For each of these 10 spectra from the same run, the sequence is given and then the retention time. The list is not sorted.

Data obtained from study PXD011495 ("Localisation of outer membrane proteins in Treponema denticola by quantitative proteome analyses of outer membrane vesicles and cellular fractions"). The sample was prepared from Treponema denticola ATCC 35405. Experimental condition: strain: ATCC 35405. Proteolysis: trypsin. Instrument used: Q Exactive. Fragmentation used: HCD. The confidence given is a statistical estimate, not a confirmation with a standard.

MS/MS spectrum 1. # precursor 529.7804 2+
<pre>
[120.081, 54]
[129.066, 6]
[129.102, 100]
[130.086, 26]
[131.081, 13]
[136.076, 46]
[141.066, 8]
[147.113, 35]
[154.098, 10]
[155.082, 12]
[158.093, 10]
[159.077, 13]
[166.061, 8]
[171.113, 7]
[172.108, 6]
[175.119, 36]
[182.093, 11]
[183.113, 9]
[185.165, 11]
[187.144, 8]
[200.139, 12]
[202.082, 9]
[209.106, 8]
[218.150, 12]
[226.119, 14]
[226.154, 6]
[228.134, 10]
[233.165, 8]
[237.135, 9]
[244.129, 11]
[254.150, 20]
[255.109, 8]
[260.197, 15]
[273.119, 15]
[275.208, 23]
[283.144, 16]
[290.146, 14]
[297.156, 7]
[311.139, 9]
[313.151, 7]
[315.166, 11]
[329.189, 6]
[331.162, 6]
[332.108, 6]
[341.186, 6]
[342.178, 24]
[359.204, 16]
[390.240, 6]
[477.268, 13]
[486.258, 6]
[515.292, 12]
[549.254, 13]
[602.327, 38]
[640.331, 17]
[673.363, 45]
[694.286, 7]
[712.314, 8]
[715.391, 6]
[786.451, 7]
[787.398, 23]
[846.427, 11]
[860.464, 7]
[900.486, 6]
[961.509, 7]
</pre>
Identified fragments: 120.081 = imm F | 129.102 = y1-H2O+ | 130.086 = y1-NH3+ | 131.081 = a2+ | 136.076 = imm Y | 141.066 = b2-H2O+ | 147.113 = y1+ | 159.077 = b2+ | 254.150 = b3-H2O+ | 275.208 = y2+ | 313.151 = internal SDK-H2O | 331.162 = internal SDK | 477.268 = y4+ | 640.331 = y5+ | 787.398 = y6+ | 900.486 = y7+
Suggested sequence: GTIFYSDKK
Est. probability: 0.99
tR = 30.9 min

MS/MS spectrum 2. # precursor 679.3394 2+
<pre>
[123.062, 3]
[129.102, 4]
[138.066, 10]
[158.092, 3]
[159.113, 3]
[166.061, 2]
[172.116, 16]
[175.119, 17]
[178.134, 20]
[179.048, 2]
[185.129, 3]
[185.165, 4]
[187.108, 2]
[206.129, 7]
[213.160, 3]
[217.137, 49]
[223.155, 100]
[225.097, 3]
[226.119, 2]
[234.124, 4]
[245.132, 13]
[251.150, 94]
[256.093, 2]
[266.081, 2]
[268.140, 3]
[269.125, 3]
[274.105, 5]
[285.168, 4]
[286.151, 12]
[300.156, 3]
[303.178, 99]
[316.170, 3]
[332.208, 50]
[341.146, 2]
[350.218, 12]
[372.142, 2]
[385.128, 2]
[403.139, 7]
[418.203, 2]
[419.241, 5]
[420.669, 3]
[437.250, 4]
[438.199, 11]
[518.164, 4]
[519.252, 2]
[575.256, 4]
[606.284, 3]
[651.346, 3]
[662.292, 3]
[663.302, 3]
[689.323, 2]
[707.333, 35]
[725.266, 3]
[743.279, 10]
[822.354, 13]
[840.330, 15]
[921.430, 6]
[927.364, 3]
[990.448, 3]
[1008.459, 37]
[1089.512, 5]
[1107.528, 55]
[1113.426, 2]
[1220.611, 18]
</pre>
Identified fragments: 158.092 = y1-NH3+ | 159.113 = internal VS-CO | 175.119 = y1+ | 185.165 = internal LV-CO | 187.108 = internal VS | 213.160 = internal LV | 223.155 = a2+ | 251.150 = b2+ | 285.168 = y2-H2O+ | 286.151 = y2-NH3+ | 303.178 = y2+ | 332.208 = b3-H2O+ | 350.218 = b3+ | 418.203 = y3+ | 419.241 = b4-H2O+ | 437.250 = b4+ | 519.252 = y4+ | 606.284 = y5+ | 651.346 = b6+ | 689.323 = y6-H2O+ | 707.333 = y6+ | 822.354 = y7+ | 921.430 = y8+ | 990.448 = y9-H2O+ | 1008.459 = y9+ | 1089.512 = y10-H2O+ | 1107.528 = y10+ | 1220.611 = y11+
Suggested sequence: HLVSVDTSTDQR
Est. probability: 0.99
tR = 31.7 min

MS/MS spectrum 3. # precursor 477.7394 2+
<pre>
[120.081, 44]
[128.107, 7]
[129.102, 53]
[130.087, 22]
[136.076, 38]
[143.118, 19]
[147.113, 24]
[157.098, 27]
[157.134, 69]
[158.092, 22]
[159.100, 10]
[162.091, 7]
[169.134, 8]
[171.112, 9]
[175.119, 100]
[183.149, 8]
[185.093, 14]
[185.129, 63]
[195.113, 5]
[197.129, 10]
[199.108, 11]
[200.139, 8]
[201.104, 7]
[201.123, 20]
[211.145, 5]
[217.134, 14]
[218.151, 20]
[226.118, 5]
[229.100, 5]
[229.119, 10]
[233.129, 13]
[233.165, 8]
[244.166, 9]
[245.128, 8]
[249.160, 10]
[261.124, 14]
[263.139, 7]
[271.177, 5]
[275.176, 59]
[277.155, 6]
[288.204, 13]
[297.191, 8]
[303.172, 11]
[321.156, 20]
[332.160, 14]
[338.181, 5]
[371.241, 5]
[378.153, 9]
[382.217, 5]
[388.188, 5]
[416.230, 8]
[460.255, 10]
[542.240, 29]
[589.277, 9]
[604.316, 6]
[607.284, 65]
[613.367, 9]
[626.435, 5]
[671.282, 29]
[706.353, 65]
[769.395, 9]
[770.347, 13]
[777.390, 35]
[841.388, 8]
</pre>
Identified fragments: 136.076 = imm Y | 157.134 = a2+ | 158.092 = y1-NH3+ | 175.119 = y1+ | 185.129 = b2+ | 321.156 = y2-NH3+ | 338.181 = y2+ | 542.240 = y4+ | 607.284 = y5-CH4SO+ | 671.282 = y5+ | 706.353 = y6-CH4SO+ | 770.347 = y6+ | 777.390 = y7-CH4SO+ | 841.388 = y7+
Suggested sequence: LAVEGM[+15.9949]YR
Est. probability: 0.99
tR = 46.3 min

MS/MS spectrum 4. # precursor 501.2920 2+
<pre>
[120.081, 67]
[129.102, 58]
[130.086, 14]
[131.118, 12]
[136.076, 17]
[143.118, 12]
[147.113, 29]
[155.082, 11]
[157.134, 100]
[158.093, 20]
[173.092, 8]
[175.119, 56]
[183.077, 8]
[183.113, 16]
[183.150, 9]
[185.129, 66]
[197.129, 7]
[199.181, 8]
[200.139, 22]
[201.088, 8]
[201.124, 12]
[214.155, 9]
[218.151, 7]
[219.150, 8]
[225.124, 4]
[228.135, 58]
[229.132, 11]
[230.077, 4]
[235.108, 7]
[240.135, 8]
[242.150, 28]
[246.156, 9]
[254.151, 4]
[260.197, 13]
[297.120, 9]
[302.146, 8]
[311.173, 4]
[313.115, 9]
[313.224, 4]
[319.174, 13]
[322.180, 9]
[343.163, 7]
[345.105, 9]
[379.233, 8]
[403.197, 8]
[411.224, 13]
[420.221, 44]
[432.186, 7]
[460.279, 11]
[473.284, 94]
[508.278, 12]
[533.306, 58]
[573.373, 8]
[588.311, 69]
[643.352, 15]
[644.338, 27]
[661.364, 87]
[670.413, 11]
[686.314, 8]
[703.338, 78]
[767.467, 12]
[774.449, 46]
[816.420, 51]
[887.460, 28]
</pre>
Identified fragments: 158.093 = y1-NH3+ | 175.119 = y1+ | 200.139 = a3+ | 228.135 = b3+ | 302.146 = y3-NH3+ | 319.174 = y3+ | 322.180 = y6-H2O++ | 403.197 = y4-NH3+ | 420.221 = y4+ | 533.306 = y5+ | 643.352 = y6-H2O+ | 644.338 = y6-NH3+ | 661.364 = y6+ | 774.449 = y7+
Suggested sequence: GGIIQLTGSR
Est. probability: 0.99
tR = 51.1 min

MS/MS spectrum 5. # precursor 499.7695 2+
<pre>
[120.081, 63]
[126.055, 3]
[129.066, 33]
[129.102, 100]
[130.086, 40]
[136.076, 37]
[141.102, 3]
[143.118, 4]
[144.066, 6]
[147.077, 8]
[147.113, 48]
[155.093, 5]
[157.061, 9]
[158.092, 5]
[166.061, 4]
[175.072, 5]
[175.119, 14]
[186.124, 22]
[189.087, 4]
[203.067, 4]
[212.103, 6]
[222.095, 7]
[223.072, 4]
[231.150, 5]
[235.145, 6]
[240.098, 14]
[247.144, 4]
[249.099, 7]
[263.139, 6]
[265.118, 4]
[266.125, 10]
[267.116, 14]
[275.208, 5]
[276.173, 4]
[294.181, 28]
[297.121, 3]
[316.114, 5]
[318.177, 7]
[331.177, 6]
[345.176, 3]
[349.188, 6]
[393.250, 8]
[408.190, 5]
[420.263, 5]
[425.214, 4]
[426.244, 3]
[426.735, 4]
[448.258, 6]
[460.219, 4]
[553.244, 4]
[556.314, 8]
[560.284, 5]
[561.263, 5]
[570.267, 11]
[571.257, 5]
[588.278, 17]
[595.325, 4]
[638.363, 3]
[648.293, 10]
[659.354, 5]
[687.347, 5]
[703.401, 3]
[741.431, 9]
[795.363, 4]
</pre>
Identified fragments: 120.081 = imm F | 129.102 = y1-H2O+ | 130.086 = y1-NH3+ | 136.076 = imm Y | 147.113 = y1+ | 186.124 = internal GK | 235.145 = internal YV-CO | 240.098 = b2-H2O+ | 247.144 = internal VF | 263.139 = internal YV | 276.173 = y2-H2O+ | 294.181 = y2+ | 297.121 = b3-H2O+ | 349.188 = internal GKY | 393.250 = y3+ | 425.214 = b4-H2O+ | 426.735 = y7-NH3++ | 448.258 = internal GKYV | 556.314 = y4+ | 588.278 = b5-H2O+ | 687.347 = b6-H2O+ | 741.431 = y6+
Suggested sequence: EQGKYVFK
Est. probability: 0.99
tR = 28.5 min

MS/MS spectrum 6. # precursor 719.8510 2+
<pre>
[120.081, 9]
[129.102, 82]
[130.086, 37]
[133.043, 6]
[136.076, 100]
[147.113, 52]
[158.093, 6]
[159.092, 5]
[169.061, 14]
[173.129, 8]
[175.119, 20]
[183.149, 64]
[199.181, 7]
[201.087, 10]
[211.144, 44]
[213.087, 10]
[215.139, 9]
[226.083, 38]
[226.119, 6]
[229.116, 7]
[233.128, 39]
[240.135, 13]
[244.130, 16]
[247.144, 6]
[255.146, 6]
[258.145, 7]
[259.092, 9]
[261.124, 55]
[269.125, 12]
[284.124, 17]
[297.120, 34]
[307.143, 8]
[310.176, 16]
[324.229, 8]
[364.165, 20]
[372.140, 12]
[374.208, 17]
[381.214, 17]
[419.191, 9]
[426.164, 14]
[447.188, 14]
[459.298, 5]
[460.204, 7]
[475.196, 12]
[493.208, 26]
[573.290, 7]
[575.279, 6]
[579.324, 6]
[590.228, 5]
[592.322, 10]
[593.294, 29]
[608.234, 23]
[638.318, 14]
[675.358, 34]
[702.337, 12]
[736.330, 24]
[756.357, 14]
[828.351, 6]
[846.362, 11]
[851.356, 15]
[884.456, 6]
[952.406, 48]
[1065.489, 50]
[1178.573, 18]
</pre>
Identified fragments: 129.102 = y1-H2O+ | 130.086 = y1-NH3+ | 133.043 = imm C(cam) | 136.076 = imm Y | 147.113 = y1+ | 183.149 = internal PI-CO | 211.144 = internal PI | 215.139 = internal IT | 233.128 = a2+ | 244.130 = internal DK | 261.124 = b2+ | 307.143 = y2+ | 324.229 = internal PII | 364.165 = y3+ | 374.208 = b3+ | 460.204 = internal TDKD | 475.196 = y4-H2O+ | 493.208 = y4+ | 590.228 = y5-H2O+ | 608.234 = y5+ | 638.318 = y11++ | 736.330 = y6+ | 851.356 = y7+ | 952.406 = y8+ | 1065.489 = y9+ | 1178.573 = y10+
Suggested sequence: YPIITDKDEGC[+57.0215]K
Est. probability: 0.99
tR = 36.3 min

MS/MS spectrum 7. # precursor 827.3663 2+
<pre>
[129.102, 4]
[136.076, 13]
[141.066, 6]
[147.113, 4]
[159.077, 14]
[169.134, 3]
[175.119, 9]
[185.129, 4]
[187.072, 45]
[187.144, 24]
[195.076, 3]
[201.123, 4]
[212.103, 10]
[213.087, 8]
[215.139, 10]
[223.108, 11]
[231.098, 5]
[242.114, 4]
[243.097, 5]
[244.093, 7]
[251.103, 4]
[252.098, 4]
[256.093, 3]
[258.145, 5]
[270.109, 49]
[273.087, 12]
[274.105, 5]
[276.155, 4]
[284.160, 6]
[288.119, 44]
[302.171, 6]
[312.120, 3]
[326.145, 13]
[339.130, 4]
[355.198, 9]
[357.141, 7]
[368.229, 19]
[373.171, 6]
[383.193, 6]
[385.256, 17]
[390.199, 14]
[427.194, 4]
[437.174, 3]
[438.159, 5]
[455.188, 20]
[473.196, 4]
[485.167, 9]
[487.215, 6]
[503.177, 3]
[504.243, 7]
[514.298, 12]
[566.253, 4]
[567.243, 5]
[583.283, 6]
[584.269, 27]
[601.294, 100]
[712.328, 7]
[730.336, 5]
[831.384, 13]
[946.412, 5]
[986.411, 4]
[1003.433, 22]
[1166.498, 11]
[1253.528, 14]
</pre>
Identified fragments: 129.102 = y1-H2O+ | 136.076 = imm Y | 147.113 = y1+ | 159.077 = a2+ | 187.072 = b2+ | 187.144 = internal TL-CO | 201.123 = internal LS | 212.103 = internal PN | 213.087 = internal ET-H2O | 215.139 = internal TL | 223.108 = internal SY-CO | 231.098 = internal ET | 244.093 = internal NE | 251.103 = internal SY | 256.093 = internal GDT-H2O | 258.145 = y2-H2O+ | 270.109 = b3-H2O+ | 274.105 = internal GDT | 276.155 = y2+ | 284.160 = internal TLS-H2O | 288.119 = b3+ | 302.171 = internal TLS | 326.145 = internal PNN | 373.171 = y3-NH3+ | 383.193 = b4-H2O+ | 390.199 = y3+ | 455.188 = internal EPNN | 487.215 = y4-NH3+ | 504.243 = y4+ | 583.283 = y5-H2O+ | 584.269 = y5-NH3+ | 601.294 = y5+ | 712.328 = y6-H2O+ | 730.336 = y6+ | 831.384 = y7+ | 946.412 = y8+ | 986.411 = y9-NH3+ | 1003.433 = y9+ | 1166.498 = y10+ | 1253.528 = y11+
Suggested sequence: GETLSYGDTEPNNEK
Est. probability: 0.99
tR = 35.6 min

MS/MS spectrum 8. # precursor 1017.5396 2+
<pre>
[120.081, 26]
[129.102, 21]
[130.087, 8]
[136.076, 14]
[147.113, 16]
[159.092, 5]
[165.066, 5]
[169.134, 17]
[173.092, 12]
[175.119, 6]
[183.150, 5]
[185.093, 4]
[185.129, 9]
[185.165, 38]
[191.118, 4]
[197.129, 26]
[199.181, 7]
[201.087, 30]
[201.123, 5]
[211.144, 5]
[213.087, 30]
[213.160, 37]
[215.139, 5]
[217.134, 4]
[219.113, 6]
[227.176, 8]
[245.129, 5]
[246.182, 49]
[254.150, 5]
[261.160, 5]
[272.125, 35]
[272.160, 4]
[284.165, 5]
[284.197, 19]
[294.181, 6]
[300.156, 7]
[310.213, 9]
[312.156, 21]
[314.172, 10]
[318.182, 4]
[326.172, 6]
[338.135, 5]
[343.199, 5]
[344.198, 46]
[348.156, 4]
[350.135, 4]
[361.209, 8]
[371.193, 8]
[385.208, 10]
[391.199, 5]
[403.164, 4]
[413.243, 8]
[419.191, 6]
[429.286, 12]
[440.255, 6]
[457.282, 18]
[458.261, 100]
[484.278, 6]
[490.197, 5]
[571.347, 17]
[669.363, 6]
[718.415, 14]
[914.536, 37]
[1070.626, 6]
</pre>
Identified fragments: 120.081 = imm F | 129.102 = y1-H2O+ | 130.087 = y1-NH3+ | 147.113 = y1+ | 169.134 = internal VP-CO | 173.092 = internal AE-CO | 183.150 = internal LP-CO | 185.093 = internal PD-CO | 185.129 = internal IA | 185.165 = a2+ | 191.118 = internal AF-CO | 197.129 = internal VP | 201.087 = internal AE | 211.144 = internal LP | 213.087 = internal PD | 213.160 = b2+ | 219.113 = internal AF | 246.182 = y2+ | 254.150 = internal GVP | 261.160 = internal FL | 272.125 = internal AEA | 284.197 = b3+ | 312.156 = internal PDV | 314.172 = internal IAE | 326.172 = internal LPD | 343.199 = y3-H2O+ | 344.198 = internal PVF | 348.156 = internal EAF | 350.135 = internal FSD | 361.209 = y3+ | 385.208 = internal IAEA | 403.164 = internal DMGV | 413.243 = b4+ | 419.191 = internal AEAF | 440.255 = y4-H2O+ | 457.282 = internal PVFL | 458.261 = y4+ | 484.278 = b5+ | 571.347 = y5+ | 669.363 = internal PVFLPD | 718.415 = y6+ | 914.536 = y8+ | 1070.626 = y10+
Suggested sequence: VIAEAFSDMGVPVFLPDVK
Est. probability: 0.99
tR = 80.4 min

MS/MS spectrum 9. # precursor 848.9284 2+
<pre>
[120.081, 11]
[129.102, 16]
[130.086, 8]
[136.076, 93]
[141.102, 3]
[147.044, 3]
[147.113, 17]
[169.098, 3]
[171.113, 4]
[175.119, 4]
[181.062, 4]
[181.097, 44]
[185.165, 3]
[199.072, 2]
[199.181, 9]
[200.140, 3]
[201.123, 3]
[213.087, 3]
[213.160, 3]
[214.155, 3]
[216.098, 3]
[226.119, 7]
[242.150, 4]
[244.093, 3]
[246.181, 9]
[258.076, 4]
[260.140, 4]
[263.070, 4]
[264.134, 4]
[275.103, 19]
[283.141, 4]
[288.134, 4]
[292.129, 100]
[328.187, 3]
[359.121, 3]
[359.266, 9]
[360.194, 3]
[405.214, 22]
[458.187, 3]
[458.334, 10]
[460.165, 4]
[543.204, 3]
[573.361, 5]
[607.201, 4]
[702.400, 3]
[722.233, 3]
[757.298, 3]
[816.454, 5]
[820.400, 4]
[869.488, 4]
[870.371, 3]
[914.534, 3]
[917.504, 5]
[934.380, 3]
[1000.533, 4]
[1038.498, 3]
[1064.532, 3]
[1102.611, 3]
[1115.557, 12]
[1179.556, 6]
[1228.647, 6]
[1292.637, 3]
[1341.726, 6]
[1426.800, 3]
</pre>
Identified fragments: 129.102 = y1-H2O+ | 130.086 = y1-NH3+ | 136.076 = imm Y | 147.113 = y1+ | 185.165 = internal VL-CO | 213.160 = internal VL | 214.155 = internal QL-CO | 216.098 = internal TN | 242.150 = internal QL | 244.093 = internal NE | 246.181 = y2+ | 263.070 = internal DM[+15.9949] | 264.134 = a2+ | 275.103 = b2-NH3+ | 292.129 = b2+ | 328.187 = internal DVL | 359.121 = internal NED | 359.266 = y3+ | 405.214 = b3+ | 458.187 = internal NEDV | 458.334 = y4+ | 460.165 = internal TNED | 573.361 = y5+ | 702.400 = y6+ | 816.454 = y7+ | 1000.533 = y9-CH4SO+ | 1064.532 = y9+ | 1115.557 = y10-CH4SO+ | 1179.556 = y10+ | 1228.647 = y11-CH4SO+ | 1292.637 = y11+ | 1341.726 = y12-CH4SO+
Suggested sequence: YQLIDM[+15.9949]TNEDVLVK
Est. probability: 0.99
tR = 67.5 min

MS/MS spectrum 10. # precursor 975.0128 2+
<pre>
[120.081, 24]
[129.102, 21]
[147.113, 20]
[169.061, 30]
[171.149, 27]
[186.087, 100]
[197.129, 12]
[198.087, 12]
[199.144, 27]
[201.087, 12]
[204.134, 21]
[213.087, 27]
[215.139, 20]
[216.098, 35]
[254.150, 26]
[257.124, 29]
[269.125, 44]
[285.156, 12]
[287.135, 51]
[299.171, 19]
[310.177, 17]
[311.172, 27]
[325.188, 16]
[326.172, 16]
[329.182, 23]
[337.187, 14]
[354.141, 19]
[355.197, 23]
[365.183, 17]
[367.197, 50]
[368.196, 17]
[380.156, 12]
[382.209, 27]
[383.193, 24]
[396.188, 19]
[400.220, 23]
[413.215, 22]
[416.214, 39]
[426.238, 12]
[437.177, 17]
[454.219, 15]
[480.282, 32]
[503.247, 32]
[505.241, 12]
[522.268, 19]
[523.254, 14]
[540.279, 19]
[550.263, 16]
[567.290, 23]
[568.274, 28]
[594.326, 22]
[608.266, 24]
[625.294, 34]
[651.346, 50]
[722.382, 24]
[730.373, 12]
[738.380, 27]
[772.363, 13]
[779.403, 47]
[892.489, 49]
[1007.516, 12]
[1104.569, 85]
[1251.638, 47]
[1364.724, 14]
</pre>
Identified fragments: 120.081 = imm F | 129.102 = y1-H2O+ | 147.113 = y1+ | 169.061 = b2-NH3+ | 186.087 = b2+ | 197.129 = internal TL-H2O | 198.087 = internal NT-H2O | 213.087 = internal PD | 215.139 = internal TL | 216.098 = internal NT | 257.124 = b3+ | 269.125 = internal ANT-H2O | 285.156 = internal GNI | 287.135 = internal ANT | 299.171 = internal LGAG | 310.177 = y2+ | 311.172 = internal NTL-H2O | 326.172 = internal PDL | 329.182 = internal NTL | 354.141 = b4-NH3+ | 367.197 = y3+ | 383.193 = internal PDLG | 400.220 = internal ANTL | 480.282 = y4+ | 567.290 = b6-H2O+ | 568.274 = b6-NH3+ | 594.326 = y5+ | 651.346 = y6+ | 722.382 = y7+ | 779.403 = y8+ | 892.489 = y9+ | 1007.516 = y10+ | 1104.569 = y11+ | 1251.638 = y12+ | 1364.724 = y13+
Suggested sequence: GQANTLIFPDLGAGNIGYK
Est. probability: 0.99
tR = 77.1 min